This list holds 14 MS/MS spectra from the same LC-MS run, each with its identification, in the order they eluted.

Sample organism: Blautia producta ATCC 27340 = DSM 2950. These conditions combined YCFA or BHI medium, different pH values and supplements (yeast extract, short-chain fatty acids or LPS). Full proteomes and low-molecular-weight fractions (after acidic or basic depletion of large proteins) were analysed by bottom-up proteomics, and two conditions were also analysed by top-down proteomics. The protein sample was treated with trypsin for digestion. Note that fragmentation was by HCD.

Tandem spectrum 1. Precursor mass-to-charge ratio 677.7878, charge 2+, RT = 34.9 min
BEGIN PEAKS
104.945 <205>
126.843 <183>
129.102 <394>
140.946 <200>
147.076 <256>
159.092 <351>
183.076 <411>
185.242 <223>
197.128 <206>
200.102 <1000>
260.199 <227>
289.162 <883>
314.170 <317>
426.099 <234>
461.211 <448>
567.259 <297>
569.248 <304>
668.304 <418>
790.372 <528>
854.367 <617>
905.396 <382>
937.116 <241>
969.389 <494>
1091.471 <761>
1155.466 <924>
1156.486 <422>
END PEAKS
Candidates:
* AQWDGETGTSM(ox)R [fairly confident, 90%]
Theoretical neutral mass: 1353.5619 Da; Error: -0.7 ppm; Explained intensity: 57%; Protein's organism: Blautia producta
Ions assigned: 567.26 y5, 668.30 y6 +T, 854.37 y8 +GE, 969.39 y9 +D, 1155.47 y10 +W, 200.10 b2 +AQ, 790.37 y8-64, 905.40 y9-64, 1091.47 y10-64, 183.08 b2-17, 159.09 immonium W

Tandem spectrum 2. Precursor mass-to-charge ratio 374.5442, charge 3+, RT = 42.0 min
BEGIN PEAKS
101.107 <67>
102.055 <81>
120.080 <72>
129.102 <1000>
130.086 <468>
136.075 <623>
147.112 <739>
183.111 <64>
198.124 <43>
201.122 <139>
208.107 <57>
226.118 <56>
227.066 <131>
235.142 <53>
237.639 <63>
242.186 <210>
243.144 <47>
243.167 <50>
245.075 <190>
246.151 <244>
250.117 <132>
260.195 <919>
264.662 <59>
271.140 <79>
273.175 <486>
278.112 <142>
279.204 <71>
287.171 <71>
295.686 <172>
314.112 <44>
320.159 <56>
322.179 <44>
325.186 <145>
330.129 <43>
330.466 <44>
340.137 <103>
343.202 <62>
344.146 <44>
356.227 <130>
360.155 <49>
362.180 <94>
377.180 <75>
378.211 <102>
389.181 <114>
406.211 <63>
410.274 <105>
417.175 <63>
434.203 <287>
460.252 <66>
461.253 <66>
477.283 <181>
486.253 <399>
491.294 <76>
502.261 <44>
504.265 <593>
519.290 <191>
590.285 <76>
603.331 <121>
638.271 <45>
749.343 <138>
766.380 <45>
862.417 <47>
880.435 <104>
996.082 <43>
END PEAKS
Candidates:
* IKNYVEDLK [confident, 99%]
Theoretical neutral mass: 1120.6128 Da; Error: -1.8 ppm; Explained intensity: 63%; Protein's organism: Blautia producta
Ions assigned: 147.11 y1 +K, 260.20 y2 +L, 504.27 y4 +ED, 603.33 y5 +V, 880.44 y7 +NY, 242.19 b2 +IK, 356.23 b3 +N, 519.29 b4 +Y, 862.42 b7 +VED, 129.10 y1-18, 130.09 y1-17, 243.17 y2-17, 486.25 y4-18, 502.26 b4-17, 491.29 a4, 227.07 internal ED-18, 243.14 internal KN, 245.08 internal ED, 250.12 internal NY-28, 278.11 internal NY, 344.15 internal VED, 377.18 internal NYV, 101.11 immonium K, 102.06 immonium E, 136.08 immonium Y

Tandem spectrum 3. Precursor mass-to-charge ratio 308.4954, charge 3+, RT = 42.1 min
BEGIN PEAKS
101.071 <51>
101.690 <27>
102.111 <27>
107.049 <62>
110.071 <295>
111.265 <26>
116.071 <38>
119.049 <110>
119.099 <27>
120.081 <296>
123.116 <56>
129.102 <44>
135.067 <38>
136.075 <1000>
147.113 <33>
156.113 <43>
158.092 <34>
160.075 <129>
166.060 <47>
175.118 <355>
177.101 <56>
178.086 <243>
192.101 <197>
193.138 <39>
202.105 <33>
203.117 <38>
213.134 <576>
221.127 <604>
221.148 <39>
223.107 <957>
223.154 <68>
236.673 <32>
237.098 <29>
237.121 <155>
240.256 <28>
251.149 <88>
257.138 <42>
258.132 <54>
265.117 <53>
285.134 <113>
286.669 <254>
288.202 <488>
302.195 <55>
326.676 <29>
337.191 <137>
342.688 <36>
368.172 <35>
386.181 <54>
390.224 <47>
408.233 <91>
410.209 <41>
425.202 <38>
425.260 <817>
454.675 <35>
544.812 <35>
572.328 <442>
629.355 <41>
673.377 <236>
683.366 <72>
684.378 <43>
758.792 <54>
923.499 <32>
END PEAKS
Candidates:
* SYTFHLR [confident, 99%]
Theoretical neutral mass: 922.4661 Da; Error: -1.9 ppm; Explained intensity: 71%; Protein's organism: Blautia producta
Ions assigned: 175.12 y1 +R, 288.20 y2 +L, 425.26 y3 +H, 213.13 y3^2, 572.33 y4 +F, 286.67 y4^2, 673.38 y5 +T, 337.19 y5^2, 158.09 y1-17, 408.23 y3-17, 410.21 y6-17^2, 223.11 a2, 223.15 internal HL-28, 237.12 internal YT-28, 251.15 internal HL, 257.14 internal FH-28, 265.12 internal YT, 285.13 internal FH, 368.17 internal TFH-18, 386.18 internal TFH, 110.07 immonium H, 120.08 immonium F, 136.08 immonium Y

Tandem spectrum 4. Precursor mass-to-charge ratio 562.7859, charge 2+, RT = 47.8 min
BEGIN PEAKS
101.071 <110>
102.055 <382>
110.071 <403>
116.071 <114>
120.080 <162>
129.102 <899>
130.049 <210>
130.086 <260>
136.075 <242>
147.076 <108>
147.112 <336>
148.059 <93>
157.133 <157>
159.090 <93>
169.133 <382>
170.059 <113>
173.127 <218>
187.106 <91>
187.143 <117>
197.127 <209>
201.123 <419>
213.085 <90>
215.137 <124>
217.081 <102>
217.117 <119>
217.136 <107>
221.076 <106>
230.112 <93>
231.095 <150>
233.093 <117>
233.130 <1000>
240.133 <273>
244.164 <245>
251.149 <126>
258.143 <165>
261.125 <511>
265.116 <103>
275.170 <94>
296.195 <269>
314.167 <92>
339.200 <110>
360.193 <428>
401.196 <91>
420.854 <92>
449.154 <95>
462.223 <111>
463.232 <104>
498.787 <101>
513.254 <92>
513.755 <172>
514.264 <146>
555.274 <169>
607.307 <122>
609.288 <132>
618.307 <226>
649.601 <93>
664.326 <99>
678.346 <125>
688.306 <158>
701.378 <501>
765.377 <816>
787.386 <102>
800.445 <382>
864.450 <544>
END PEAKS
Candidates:
* M(ox)LVSAAEM(ox)LK [confident, 98%]
Theoretical neutral mass: 1123.5617 Da; Error: -4.0 ppm; Explained intensity: 52%; Protein's organism: Blautia producta
Ions assigned: 147.11 y1 +K, 607.31 y5, 678.35 y6 +A, 765.38 y7 +S, 864.45 y8 +V, 261.13 b2 +M(ox)L, 360.19 b3 +V, 129.10 y1-18, 130.09 y1-17, 701.38 y7-64, 800.45 y8-64, 197.13 b2-64, 296.20 b3-64, 233.13 a2, 230.11 internal SAA, 240.13 internal VSA-18, 258.14 internal VSA, 102.06 immonium E

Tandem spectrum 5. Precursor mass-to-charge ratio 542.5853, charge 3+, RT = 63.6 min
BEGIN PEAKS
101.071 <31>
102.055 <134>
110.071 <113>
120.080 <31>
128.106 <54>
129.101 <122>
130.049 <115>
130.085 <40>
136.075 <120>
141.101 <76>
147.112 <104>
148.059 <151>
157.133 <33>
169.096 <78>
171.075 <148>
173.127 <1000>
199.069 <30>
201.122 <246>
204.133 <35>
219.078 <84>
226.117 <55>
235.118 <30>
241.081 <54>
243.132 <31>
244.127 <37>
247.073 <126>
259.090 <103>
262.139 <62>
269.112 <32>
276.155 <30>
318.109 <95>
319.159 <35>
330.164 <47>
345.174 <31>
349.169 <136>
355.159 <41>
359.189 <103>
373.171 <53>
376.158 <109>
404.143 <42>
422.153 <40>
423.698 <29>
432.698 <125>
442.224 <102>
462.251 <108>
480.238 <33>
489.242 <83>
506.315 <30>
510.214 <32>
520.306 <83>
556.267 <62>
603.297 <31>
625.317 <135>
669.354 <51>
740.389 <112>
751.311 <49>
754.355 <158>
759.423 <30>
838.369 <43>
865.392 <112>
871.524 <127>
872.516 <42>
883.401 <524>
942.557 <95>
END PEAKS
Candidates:
* HPEYSHLLIDGSEE [fairly confident, 90%]
Theoretical neutral mass: 1624.7369 Da; Error: -1.7 ppm; Explained intensity: 20%; Protein's organism: Blautia producta
Ions assigned: 148.06 y1 +E, 235.12 b2 +HP, 751.31 b6, 376.16 b6^2, 432.70 b7^2 +L, 489.24 b8^2 +L, 603.30 b10^2 +ID, 130.05 y1-18, 259.09 y2-18, 423.70 b7-18^2, 480.24 b8-18^2, 102.06 immonium E, 110.07 immonium H, 136.08 immonium Y

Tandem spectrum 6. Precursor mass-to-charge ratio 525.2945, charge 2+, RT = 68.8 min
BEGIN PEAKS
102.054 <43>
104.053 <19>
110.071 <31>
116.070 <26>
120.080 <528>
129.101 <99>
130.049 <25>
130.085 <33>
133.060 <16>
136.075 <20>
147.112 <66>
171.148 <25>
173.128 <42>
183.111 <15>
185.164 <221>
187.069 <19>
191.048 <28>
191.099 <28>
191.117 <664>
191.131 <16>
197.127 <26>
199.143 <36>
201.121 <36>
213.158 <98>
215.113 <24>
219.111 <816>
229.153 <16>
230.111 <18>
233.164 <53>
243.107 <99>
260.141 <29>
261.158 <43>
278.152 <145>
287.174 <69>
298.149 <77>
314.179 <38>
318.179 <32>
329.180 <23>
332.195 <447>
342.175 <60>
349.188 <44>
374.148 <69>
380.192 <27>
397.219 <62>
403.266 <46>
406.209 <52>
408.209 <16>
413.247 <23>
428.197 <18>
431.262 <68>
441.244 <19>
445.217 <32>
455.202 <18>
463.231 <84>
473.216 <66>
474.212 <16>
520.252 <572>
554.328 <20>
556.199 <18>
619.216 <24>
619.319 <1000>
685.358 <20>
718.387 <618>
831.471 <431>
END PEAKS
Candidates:
* AFLVVGGGAMK [confident, 99%]
Theoretical neutral mass: 1048.5739 Da; Error: +0.5 ppm; Explained intensity: 84%; Protein's organism: Blautia producta
Ions assigned: 147.11 y1 +K, 278.15 y2 +M, 349.19 y3 +A, 406.21 y4 +G, 463.23 y5 +G, 520.25 y6 +G, 619.32 y7 +V, 718.39 y8 +V, 831.47 y9 +L, 219.11 b2 +AF, 332.20 b3 +L, 431.26 b4 +V, 129.10 y1-18, 130.09 y1-17, 260.14 y2-18, 191.12 a2, 403.27 a4, 171.15 internal VV-28, 185.16 internal LV-28, 199.14 internal VV, 213.16 internal LV, 233.16 internal FL-28, 243.11 internal GGGA, 261.16 internal FL, 104.05 immonium M, 120.08 immonium F

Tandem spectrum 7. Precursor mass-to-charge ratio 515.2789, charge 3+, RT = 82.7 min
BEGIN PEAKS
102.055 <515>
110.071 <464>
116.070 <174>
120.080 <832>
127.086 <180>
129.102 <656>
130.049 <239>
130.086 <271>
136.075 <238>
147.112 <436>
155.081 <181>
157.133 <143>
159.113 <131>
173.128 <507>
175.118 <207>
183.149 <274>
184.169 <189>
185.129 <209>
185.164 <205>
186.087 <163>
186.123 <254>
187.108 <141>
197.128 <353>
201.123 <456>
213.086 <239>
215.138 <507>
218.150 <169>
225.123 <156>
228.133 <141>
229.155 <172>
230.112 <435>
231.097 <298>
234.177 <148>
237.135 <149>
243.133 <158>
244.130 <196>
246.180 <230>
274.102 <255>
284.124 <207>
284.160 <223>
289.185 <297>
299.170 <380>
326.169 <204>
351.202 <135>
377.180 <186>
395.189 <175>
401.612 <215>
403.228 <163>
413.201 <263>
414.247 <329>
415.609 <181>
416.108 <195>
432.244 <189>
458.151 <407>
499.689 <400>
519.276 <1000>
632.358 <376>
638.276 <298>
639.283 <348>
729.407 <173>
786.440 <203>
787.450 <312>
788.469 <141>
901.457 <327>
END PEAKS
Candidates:
* EITSIVDGPISGEVK [confident, 99%]
Theoretical neutral mass: 1542.8141 Da; Error: +0.5 ppm; Explained intensity: 34%; Protein's organism: Blautia producta
Ions assigned: 147.11 y1 +K, 246.18 y2 +V, 432.24 y4 +GE, 519.28 y5 +S, 632.36 y6 +I, 729.41 y7 +P, 786.44 y8 +G, 901.46 y9 +D, 243.13 b2 +EI, 129.10 y1-18, 130.09 y1-17, 229.16 y2-17, 225.12 b2-18, 326.17 b3-18, 413.20 b4-18, 102.06 a1, 215.14 a2, 274.10 internal SGE

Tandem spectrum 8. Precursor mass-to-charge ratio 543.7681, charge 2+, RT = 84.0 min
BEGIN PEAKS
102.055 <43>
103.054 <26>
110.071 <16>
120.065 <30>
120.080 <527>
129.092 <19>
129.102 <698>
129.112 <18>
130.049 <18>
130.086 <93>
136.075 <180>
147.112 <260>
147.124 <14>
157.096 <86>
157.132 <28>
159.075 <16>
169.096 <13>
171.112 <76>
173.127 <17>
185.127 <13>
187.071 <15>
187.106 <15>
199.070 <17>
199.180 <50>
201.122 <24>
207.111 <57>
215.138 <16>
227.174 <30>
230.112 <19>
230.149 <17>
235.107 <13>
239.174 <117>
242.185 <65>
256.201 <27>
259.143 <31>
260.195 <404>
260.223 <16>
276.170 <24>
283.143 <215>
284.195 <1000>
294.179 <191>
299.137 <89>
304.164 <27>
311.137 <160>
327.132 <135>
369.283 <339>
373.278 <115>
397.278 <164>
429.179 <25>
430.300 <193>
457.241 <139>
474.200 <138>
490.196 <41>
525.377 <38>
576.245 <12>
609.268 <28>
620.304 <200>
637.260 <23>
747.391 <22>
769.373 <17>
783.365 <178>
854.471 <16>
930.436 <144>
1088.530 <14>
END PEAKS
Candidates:
* GVFYYYFK [confident, 99%]
Theoretical neutral mass: 1085.5222 Da; Error: -0.5 ppm; Explained intensity: 52%
Ions assigned: 147.11 y1 +K, 294.18 y2 +F, 457.24 y3 +Y, 620.30 y4 +Y, 783.37 y5 +Y, 930.44 y6 +F, 157.10 b2 +GV, 304.16 b3 +F, 130.09 y1-17, 129.10 a2, 276.17 a3, 283.14 internal FY-28, 299.14 internal YY-28, 311.14 internal FY, 327.13 internal YY, 474.20 internal FYY, 490.20 internal YYY, 637.26 internal FYYY, 120.08 immonium F, 136.08 immonium Y

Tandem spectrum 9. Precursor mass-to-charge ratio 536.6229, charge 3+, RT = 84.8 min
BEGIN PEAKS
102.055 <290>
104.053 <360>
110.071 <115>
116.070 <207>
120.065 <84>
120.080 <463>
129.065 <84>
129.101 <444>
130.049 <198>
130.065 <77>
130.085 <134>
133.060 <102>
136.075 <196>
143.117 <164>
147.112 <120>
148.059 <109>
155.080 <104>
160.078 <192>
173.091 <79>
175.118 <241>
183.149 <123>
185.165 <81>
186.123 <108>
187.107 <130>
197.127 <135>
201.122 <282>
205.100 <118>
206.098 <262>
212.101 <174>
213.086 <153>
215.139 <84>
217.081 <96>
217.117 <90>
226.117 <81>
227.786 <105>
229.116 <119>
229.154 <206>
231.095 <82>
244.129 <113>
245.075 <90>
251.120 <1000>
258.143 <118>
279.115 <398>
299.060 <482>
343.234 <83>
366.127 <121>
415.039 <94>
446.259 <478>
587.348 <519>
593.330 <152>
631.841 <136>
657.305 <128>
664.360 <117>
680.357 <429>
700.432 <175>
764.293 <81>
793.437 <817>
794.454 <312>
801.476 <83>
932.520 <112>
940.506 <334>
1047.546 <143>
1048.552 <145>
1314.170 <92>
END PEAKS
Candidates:
* MTISKDMTIGELLR [fairly confident, 90%]
Theoretical neutral mass: 1606.8422 Da; Error: +2.9 ppm; Explained intensity: 18%; Protein's organism: Blautia producta
Ions assigned: 175.12 y1 +R, 587.35 y5, 700.43 y6 +I, 801.48 y7 +T, 932.52 y8 +M, 1047.55 y9 +D, 631.84 y11^2 +SK, 205.10 a2, 102.06 immonium E, 104.05 immonium M, 1048.55 y9 M+1

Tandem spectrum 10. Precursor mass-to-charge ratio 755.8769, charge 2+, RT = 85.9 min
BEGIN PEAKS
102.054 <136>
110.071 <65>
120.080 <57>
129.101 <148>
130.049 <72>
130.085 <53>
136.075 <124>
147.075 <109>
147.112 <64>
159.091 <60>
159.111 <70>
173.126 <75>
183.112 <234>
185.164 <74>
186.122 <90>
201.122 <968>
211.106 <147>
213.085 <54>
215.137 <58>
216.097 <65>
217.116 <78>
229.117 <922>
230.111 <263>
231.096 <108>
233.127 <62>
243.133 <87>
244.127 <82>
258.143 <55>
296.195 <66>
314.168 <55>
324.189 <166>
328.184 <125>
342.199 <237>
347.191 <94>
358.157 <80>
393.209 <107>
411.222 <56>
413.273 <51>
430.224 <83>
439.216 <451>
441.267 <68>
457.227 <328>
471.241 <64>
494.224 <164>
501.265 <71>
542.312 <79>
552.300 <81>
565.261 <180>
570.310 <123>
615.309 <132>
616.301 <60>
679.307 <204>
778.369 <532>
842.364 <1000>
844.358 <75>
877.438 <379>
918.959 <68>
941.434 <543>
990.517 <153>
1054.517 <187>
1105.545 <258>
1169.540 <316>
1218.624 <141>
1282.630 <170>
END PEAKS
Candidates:
* EVLDLVYNAM(ox)AEK [confident, 99%]
Theoretical neutral mass: 1509.7385 Da; Error: +0.5 ppm; Explained intensity: 78%; Protein's organism: Blautia producta
Ions assigned: 147.11 y1 +K, 347.19 y3 +AE, 494.22 y4 +M(ox), 565.26 y5 +A, 679.31 y6 +N, 842.36 y7 +Y, 941.43 y8 +V, 1054.52 y9 +L, 1169.54 y10 +D, 1282.63 y11 +L, 229.12 b2 +EV, 342.20 b3 +L, 457.23 b4 +D, 570.31 b5 +L, 129.10 y1-18, 130.09 y1-17, 258.14 y2-18, 430.22 y4-64, 501.27 y5-64, 615.31 y6-64, 778.37 y7-64, 877.44 y8-64, 990.52 y9-64, 1105.55 y10-64, 1218.62 y11-64, 211.11 b2-18, 324.19 b3-18, 439.22 b4-18, 552.30 b5-18, 102.05 a1, 201.12 a2, 542.31 a5, 328.18 internal VLD, 441.27 internal VLDL, 136.08 immonium Y

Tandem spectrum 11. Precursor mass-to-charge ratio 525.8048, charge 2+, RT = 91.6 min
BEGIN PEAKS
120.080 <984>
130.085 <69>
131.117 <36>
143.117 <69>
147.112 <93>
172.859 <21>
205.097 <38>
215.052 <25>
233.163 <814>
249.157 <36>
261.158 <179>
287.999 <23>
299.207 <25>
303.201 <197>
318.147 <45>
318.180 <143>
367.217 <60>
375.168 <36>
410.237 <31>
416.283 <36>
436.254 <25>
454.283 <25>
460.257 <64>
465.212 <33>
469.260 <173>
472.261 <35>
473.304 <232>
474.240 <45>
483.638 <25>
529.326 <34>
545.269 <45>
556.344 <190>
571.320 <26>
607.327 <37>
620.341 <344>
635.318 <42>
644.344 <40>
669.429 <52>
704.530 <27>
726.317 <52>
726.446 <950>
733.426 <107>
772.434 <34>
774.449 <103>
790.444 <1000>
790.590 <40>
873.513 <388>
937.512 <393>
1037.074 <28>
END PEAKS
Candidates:
* IFGIM(ox)GLGVK [confident, 99%]
Theoretical neutral mass: 1049.5943 Da; Error: +0.7 ppm; Explained intensity: 88%; Protein's organism: Blautia producta
Ions assigned: 147.11 y1 +K, 303.20 y3 +GV, 416.28 y4 +L, 473.30 y5 +G, 620.34 y6 +M(ox), 733.43 y7 +I, 367.22 y7^2, 790.44 y8 +G, 937.51 y9 +F, 469.26 y9^2, 261.16 b2 +IF, 318.18 b3 +G, 635.32 b6 +IM(ox)G, 130.09 y1-17, 556.34 y6-64, 669.43 y7-64, 726.45 y8-64, 873.51 y9-64, 571.32 b6-64, 233.16 a2, 607.33 a6, 205.10 internal FG, 318.15 internal GIM(ox), 375.17 internal GIM(ox)G, 465.21 internal FGIM(ox), 120.08 immonium F

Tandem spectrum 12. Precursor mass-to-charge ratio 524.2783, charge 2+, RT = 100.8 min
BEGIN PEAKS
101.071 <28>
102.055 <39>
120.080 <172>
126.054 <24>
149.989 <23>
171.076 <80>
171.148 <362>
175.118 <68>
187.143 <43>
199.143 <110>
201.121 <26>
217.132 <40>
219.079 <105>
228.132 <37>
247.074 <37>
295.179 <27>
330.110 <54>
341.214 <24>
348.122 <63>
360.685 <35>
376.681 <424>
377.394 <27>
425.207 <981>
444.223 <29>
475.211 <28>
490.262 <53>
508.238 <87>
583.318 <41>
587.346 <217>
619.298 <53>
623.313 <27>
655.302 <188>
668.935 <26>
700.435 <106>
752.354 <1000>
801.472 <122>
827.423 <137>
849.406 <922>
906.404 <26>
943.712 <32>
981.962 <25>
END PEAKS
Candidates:
* DMTIGELLR [fairly confident, 90%]
Theoretical neutral mass: 1046.5430 Da; Error: -0.9 ppm; Explained intensity: 14%; Protein's organism: Blautia producta
Ions assigned: 175.12 y1 +R, 587.35 y5, 700.44 y6 +I, 801.47 y7 +T, 247.07 b2 +DM, 348.12 b3 +T, 330.11 b3-18, 219.08 a2, 102.06 immonium E

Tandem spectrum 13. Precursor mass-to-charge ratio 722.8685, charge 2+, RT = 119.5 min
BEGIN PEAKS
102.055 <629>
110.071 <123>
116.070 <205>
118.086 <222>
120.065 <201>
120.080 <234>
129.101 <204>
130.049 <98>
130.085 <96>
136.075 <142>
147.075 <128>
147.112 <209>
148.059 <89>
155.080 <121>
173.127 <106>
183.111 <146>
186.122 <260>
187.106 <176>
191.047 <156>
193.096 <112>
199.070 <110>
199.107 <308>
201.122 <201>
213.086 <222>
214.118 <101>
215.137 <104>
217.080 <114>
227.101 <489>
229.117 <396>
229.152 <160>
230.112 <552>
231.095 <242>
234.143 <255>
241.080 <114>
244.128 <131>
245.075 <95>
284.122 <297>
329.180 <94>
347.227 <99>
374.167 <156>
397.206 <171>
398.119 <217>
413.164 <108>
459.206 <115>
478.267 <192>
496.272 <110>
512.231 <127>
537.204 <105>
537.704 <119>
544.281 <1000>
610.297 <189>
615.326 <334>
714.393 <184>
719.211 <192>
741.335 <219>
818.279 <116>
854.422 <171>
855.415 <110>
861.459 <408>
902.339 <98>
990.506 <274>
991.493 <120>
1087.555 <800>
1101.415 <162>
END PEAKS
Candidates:
* (pyro)-QFVPEFVHMLSK [confident, 99%]
Theoretical neutral mass: 1443.7221 Da; Error: +0.3 ppm; Explained intensity: 41%; Protein's organism: Blautia producta
Ions assigned: 147.11 y1 +K, 234.14 y2 +S, 347.23 y3 +L, 478.27 y4 +M, 615.33 y5 +H, 714.39 y6 +V, 861.46 y7 +F, 990.51 y8 +E, 1087.56 y9 +P, 544.28 y9^2, 129.10 y1-18, 130.09 y1-17, 374.17 internal PEF, 610.30 internal PEFVH, 741.34 internal PEFVHM, 102.06 immonium E, 110.07 immonium H, 120.08 immonium F

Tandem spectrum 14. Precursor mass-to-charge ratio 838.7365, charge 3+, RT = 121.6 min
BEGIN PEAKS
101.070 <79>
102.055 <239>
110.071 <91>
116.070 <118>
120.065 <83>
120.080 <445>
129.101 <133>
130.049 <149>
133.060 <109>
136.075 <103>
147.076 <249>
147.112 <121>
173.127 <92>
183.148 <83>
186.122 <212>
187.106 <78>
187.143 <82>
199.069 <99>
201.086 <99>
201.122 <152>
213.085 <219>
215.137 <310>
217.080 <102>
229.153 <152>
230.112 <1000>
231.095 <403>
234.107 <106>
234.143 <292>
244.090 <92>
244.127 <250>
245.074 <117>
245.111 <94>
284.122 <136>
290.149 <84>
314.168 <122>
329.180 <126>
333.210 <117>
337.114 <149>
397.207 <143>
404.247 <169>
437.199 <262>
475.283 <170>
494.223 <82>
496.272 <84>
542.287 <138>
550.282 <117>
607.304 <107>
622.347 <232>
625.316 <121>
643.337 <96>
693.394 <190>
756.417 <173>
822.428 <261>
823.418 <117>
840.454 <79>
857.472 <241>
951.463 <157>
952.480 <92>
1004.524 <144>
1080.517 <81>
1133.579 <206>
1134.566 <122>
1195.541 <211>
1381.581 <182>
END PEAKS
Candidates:
* KGQEVTLTFEGEDEEEAFAAVSK [confident, 99%]
Theoretical neutral mass: 2513.1809 Da; Error: +2.7 ppm; Explained intensity: 43%; Protein's organism: Blautia producta
Ions assigned: 147.11 y1 +K, 234.14 y2 +S, 333.21 y3 +V, 404.25 y4 +A, 475.28 y5 +A, 622.35 y6 +F, 693.39 y7 +A, 822.43 y8 +E, 951.46 y9 +E, 1080.52 y10 +E, 1195.54 y11 +D, 1381.58 y13 +GE, 186.12 b2 +KG, 542.29 b5 +QEV, 643.34 b6 +T, 756.42 b7 +L, 857.47 b8 +T, 1004.52 b9 +F, 1133.58 b10 +E, 129.10 y1-18, 625.32 b6-18, 290.15 internal AFA, 329.18 internal AAVS, 101.07 immonium Q, 102.06 immonium E, 120.08 immonium F